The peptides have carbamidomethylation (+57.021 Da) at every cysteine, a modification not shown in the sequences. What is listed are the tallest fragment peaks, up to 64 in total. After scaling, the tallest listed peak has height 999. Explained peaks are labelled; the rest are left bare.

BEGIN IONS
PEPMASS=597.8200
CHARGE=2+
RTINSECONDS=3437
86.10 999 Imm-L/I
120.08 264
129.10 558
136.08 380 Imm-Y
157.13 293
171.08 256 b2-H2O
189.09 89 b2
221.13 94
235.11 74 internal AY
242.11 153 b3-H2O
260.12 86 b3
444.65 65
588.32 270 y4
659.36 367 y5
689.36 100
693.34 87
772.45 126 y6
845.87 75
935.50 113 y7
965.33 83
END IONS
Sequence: STAYLAYHLR (0.99)
Modifications: none | Monoisotopic mass: 1193.6193 Da | Bond coverage: 5 of 9 | Order taken from the database: S1-T2, Y7-R10

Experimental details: Species of origin: Caenorhabditis elegans. Conditions of this sample: material: whole worms; extract: tryptic digest of worm lysate. Digestion: trypsin. Instrument | Q Exactive.